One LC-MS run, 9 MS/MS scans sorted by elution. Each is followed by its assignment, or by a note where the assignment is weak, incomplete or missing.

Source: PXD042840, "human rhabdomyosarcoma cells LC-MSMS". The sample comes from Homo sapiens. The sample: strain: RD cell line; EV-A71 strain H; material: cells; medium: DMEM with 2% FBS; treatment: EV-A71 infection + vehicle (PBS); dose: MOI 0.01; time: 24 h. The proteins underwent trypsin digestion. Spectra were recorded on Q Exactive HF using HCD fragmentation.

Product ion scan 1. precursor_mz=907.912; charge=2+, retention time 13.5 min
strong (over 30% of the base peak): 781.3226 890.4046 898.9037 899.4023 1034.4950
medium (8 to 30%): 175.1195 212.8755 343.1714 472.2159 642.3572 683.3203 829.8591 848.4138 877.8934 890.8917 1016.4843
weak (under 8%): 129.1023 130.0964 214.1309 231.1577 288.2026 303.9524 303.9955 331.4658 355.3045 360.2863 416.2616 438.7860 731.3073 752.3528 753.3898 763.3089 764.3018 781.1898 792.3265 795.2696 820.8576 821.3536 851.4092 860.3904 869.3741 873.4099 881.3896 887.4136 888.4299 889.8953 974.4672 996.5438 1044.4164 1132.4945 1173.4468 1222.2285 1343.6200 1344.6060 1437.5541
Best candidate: RGEEGHDPKEPEQLR, carrying a calcium ion in place of two protons (+37.947 Da) at an undetermined site
Confidence in the match: good, 90%
Could also be: -
Species: Homo sapiens
Peak identities:
y1	175.1195
b2	214.1309
y2	288.2026
b3	343.1714
y3	416.2616
b4	472.2159
y5	642.3572
b7-H2O	763.3089
b13^2+	764.3018
b7	781.3226
y6-NH3	792.3265
b14^2+	820.8576
y14-NH3^2+	821.3536
y14^2+	829.8591
precursor-H2O^2+	898.9037
precursor-NH3^2+	899.4023
y8-H2O	1016.4843
y8	1034.4950
y9-NH3	1132.4945
b10	1173.4468
y11	1343.6200

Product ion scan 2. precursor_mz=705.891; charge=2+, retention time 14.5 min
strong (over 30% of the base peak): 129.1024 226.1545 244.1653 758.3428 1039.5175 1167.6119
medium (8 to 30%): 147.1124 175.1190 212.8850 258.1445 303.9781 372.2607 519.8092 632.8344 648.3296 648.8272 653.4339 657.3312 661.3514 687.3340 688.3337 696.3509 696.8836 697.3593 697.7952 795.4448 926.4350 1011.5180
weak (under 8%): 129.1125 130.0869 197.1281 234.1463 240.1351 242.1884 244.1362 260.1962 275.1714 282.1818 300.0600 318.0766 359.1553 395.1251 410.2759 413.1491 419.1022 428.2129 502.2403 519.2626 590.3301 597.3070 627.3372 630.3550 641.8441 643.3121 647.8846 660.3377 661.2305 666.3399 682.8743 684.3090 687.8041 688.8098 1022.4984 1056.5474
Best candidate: LSGN[Deamidated]NRDPALKPK
Confidence in the match: fair, 80%
Could also be: LSGNN[Deamidated]RDPALKPK, speculative, 20%
The site of the modification is ambiguous.
Species: Homo sapiens
Peak identities under the best match:
y1-H2O	129.1024
immonium R	129.1125
y1-NH3	130.0869
y1	147.1124
y2-H2O	226.1545
b3-H2O	240.1351
int. LK	242.1884
y2	244.1653
b3	258.1445
int. PAL	282.1818
y3	372.2607
int. PALK	410.2759
y9^2+	519.8092
b12^2+	632.8344
b6	643.3121
y6	653.4339
precursor-H2O^2+	696.8836
b7	758.3428
b9	926.4350
a10	1011.5180
b10-NH3	1022.4984
b10	1039.5175
b11	1167.6119

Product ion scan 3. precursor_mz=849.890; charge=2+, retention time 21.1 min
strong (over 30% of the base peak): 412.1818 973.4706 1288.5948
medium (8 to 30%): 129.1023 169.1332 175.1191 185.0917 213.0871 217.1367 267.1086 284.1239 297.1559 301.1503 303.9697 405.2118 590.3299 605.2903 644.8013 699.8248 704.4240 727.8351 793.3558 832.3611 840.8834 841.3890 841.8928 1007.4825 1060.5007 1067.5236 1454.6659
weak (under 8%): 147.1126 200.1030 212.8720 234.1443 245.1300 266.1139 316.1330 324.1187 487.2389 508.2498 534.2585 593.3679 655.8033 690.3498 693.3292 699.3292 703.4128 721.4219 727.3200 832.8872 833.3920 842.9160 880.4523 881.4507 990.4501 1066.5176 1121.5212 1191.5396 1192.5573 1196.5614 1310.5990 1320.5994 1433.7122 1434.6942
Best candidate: LMGSN[Deamidated]EGEFKAEGNSK
Confidence in the match: fair, 65%
Could also be: -
Peak identities:
y1-H2O	129.1023
y1	147.1126
a2	217.1367
y2	234.1443
b2	245.1300
y4	405.2118
y5	534.2585
y6	605.2903
y12^2+	655.8033
y13^2+	699.3292
y13^2+ isotope	699.8248
y14^2+	727.8351
y15^2+	793.3558
precursor-H2O^2+	840.8834
precursor-NH3^2+	841.3890
precursor-NH3^2+ isotope	841.8928
y8	880.4523
y10	1066.5176
y12	1310.5990
y14	1454.6659

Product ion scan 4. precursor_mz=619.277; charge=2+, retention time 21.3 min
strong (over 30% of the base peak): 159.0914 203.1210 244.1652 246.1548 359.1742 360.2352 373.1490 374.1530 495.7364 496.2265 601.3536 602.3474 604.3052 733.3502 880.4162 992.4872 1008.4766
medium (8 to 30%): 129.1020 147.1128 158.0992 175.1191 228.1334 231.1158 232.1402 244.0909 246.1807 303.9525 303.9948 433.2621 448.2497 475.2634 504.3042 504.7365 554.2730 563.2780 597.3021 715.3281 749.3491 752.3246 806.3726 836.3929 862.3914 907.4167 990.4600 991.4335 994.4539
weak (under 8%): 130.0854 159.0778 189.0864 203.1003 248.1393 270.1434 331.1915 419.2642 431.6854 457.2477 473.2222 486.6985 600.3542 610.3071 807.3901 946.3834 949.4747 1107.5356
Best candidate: GDASTGWN[Deamidated]SVSR
Confidence in the match: good, 90%
Could also be: -
Molecular formula: C50H76N16O21; Calculated monoisotopic mass: 1236.5371 Da; Species: Homo sapiens; Order not fixed by the main ion series: G1-A3, S9-S11
Peak identities:
immonium W	159.0914
y1	175.1191
b3	244.0909
y4	448.2497
y5	563.2780
y6	749.3491
y7	806.3726
y8	907.4167
y9	994.4539

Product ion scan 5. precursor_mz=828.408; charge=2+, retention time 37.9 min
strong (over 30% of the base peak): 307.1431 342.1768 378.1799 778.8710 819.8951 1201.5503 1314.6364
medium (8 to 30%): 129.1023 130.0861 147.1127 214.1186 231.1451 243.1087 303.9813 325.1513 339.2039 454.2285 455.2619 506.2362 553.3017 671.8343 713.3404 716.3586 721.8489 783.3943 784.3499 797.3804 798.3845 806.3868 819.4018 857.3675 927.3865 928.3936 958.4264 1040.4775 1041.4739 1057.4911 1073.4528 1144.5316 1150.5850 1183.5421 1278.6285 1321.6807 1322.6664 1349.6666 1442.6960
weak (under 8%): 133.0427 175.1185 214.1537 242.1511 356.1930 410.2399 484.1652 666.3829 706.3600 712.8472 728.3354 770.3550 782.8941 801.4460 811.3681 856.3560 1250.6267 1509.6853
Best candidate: VNQIGSVTESLQAC[Carbamidomethyl]K and a sodium ion in place of a proton (+21.982 Da), position not fixed by the fragments
Confidence in the match: fair, 70%
Could also be: VNQIGSVTESIQAC[Carbamidomethyl]K with a sodium ion in place of a proton (+21.982 Da) (unlocalised), speculative, 20%
The sequence fits with Ile and with Leu.
Peak identities under the best match:
y1-H2O	129.1023
y1-NH3	130.0861
immonium C(cam)	133.0427
y1	147.1127
b2	214.1186
int. QI-CO	214.1537
int. QI	242.1511
int. NQ	243.1087
y2	307.1431
b3-NH3	325.1513
b3	342.1768
int. NQI	356.1930
y3	378.1799
b4	455.2619
y4	506.2362
y6	706.3600
y13-H2O^2+	712.8472
y13-NH3^2+	713.3404
y13^2+	721.8489
y14-NH3^2+	770.3550
y14^2+	778.8710
precursor-H2O^2+	819.4018
precursor-NH3^2+	819.8951
y8	958.4264
y9-NH3	1040.4775
y9	1057.4911
y10	1144.5316
y11-H2O	1183.5421
y11	1201.5503
a12	1250.6267
b12	1278.6285
y12	1314.6364
b13	1349.6666
y13	1442.6960
b14	1509.6853

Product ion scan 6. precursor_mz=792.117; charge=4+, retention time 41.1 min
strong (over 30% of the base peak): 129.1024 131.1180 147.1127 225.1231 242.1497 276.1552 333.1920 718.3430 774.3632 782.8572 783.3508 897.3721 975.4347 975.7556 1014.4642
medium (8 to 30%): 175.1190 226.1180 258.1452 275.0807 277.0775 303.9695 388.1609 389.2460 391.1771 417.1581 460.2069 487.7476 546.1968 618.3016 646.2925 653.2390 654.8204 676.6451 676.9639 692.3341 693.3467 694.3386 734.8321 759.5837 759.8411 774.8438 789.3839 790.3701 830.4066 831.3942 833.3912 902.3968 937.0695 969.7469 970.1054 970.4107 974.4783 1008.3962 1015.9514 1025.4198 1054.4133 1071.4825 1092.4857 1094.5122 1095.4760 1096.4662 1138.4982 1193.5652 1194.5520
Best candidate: LQN[Deamidated]GDLDHMIPQHC[Carbamidomethyl]SSELDGKAPMVDEK
Confidence in the match: fair, 75%
Could also be: -
Peak identities:
y1-H2O	129.1024
y1	147.1127
b2-NH3	225.1231
b2	242.1497
y2-H2O	258.1452
y2	276.1552
y3	391.1771
y9^2+	487.7476
b11^2+	618.3016
y18^3+	676.6451
y6	718.3430
y7	789.3839
y15^2+	833.3912
y9	974.4783
y26^3+	975.4347
b9-NH3	1008.3962
y18^2+	1014.4642
b9	1025.4198
b19^2+	1096.4662
b10	1138.4982

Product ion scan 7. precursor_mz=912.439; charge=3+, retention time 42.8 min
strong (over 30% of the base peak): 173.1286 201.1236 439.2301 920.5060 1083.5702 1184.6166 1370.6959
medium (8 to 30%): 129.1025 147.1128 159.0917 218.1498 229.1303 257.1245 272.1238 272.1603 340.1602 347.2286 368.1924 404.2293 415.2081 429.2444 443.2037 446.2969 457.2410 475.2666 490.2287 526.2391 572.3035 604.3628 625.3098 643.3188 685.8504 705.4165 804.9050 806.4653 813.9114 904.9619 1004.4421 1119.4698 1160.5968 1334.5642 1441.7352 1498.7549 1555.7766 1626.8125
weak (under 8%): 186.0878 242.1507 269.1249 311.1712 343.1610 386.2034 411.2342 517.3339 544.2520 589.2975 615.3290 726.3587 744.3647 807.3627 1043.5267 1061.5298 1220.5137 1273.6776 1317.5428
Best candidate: GDVAFVKDQTVIQNTDGNN[Deamidated]NEAWAK
Confidence in the match: speculative, 35%
Could also be: GDVAFVKDQTVIQNTDGNNN[Deamidated]EAWAK, speculative, 35%; GDVAFVKDQTVIQNTDGN[Deamidated]NNEAWAK, speculative, 30%
The site of the modification is ambiguous.
Species: Bos taurus
Peak identities under the best match:
y1-H2O	129.1025
y1	147.1128
immonium W	159.0917
y2-NH3	201.1236
y2	218.1498
b3	272.1238
b4	343.1610
y3	404.2293
int. IQNT	457.2410
y4	475.2666
b5	490.2287
b6	589.2975
y9	1004.4421
b10	1061.5298
y10	1119.4698
b11	1160.5968
y11	1220.5137
b12	1273.6776
y12-NH3	1317.5428
y12	1334.5642
b14-NH3	1498.7549

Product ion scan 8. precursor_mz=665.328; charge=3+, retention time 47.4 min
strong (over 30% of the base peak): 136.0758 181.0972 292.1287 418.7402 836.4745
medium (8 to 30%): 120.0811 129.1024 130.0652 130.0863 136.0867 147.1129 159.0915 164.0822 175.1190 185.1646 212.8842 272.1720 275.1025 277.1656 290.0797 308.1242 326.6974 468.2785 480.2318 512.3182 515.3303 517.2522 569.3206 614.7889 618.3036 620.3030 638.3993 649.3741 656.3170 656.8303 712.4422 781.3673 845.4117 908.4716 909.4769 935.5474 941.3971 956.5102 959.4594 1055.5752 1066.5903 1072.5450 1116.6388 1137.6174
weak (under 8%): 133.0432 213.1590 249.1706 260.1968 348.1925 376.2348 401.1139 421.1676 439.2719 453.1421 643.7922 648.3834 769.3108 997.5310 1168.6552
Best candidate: YQEC[Carbamidomethyl]YLAMVPSHAVVAR
Confidence in the match: firm, 99%
Could also be: -
Molecular formula: C88H136N24O25S2; Calculated monoisotopic mass: 1992.9550 Da; Species: Bos taurus; Order not fixed by the main ion series: Y1-Q2, C4-L6, P10-S11, A13-A16
Peak identities:
immonium C(cam)	133.0432
immonium Y	136.0758
y1	175.1190
b2-NH3	275.1025
b2	292.1287
y6^2+	326.6974
int. YLA	348.1925
y8^2+	418.7402
b3	421.1676
int. EC[Carbamidomethyl]Y	453.1421
y9^2+	468.2785
y5	515.3303
y11^2+	569.3206
y8	836.4745
y9	935.5474
y10	1066.5903
y11	1137.6174

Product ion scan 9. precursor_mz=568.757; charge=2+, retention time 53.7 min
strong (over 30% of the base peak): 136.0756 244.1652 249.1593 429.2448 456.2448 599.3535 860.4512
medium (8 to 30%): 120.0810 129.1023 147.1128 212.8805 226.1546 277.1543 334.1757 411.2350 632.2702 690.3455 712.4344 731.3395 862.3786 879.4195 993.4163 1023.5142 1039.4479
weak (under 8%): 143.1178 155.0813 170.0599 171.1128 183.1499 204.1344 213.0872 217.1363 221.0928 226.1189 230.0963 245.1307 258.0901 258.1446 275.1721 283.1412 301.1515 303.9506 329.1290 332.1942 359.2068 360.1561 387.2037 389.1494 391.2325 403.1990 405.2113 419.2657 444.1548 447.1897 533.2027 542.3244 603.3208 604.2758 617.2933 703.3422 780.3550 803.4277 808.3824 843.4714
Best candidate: PC[Carbamidomethyl]ADQSSFPK
Confidence in the match: firm, 99%
Could also be: -
Molecular formula: C48H73N13O17S; Calculated monoisotopic mass: 1135.4968 Da; Species: Bos taurus; Order not fixed by the main ion series: Q5-S7
Peak identities:
immonium F	120.0810
y1-H2O	129.1023
y1	147.1128
y2-H2O	226.1546
a2	230.0963
y2	244.1652
b2	258.0901
b3	329.1290
y3	391.2325
b4	444.1548
y7	808.3824
y8	879.4195
y9	1039.4479